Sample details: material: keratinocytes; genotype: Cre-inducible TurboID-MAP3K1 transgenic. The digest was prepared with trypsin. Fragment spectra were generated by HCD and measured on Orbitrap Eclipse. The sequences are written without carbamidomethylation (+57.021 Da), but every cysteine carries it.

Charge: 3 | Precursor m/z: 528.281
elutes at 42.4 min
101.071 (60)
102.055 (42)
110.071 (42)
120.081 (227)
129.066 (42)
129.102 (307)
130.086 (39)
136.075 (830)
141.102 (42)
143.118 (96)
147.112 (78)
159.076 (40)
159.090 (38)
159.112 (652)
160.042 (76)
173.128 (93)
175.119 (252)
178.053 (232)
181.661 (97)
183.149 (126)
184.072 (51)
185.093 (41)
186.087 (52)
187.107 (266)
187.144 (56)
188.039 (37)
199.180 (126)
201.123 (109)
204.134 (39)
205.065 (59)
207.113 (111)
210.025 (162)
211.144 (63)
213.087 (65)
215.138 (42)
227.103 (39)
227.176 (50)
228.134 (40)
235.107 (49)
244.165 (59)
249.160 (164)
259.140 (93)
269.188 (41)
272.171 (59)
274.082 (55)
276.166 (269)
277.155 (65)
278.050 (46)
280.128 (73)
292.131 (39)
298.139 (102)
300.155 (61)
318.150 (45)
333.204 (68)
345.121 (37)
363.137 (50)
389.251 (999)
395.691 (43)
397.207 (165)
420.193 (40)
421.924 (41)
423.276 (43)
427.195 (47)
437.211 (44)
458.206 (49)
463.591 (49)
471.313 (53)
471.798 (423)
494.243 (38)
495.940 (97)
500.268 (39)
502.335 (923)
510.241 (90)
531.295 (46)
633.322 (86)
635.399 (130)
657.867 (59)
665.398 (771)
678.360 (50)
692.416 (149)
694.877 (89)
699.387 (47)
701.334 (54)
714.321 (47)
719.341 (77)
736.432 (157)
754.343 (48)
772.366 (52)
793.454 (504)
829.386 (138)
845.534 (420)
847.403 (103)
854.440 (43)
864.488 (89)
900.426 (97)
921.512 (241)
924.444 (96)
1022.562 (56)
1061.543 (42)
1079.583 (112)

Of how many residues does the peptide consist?
16 amino acid residues.

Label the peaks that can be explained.
101.071 → internal GA-CO
129.066 → internal GA
136.075 → imm. Y
159.076 → internal GT
159.112 → a2
175.119 → y1
186.087 → internal GAG
187.107 → b2
187.144 → internal LT-CO
199.180 → internal IL-CO
205.065 → internal GM(+15.99)
207.113 → internal AY-CO
215.138 → internal LT
227.176 → internal IL
235.107 → internal AY
249.160 → internal YI-CO
259.140 → y2-NH3
276.166 → y2
277.155 → internal YI
292.131 → internal GAY
318.150 → internal IGM(+15.99)
333.204 → y5^2+
389.251 → y3
502.335 → y4
531.295 → y11-H2O^2+
633.322 → y13-H2O^2+
665.398 → y5
701.334 → b8-H2O
719.341 → b8
736.432 → y6
772.366 → b9-H2O
793.454 → y7
829.386 → b10-H2O
847.403 → b10
854.440 → b11-CH4SO
864.488 → y8
900.426 → b11-H2O
921.512 → y9
1022.562 → y10
1079.583 → y11

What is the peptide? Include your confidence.
SVIGM(+15.99)GTGAGAYILTR
How sure: 99%

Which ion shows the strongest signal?
The ion observed at m/z 389.251 is y3. It represents the last 3 residues (LTR), charge 1+.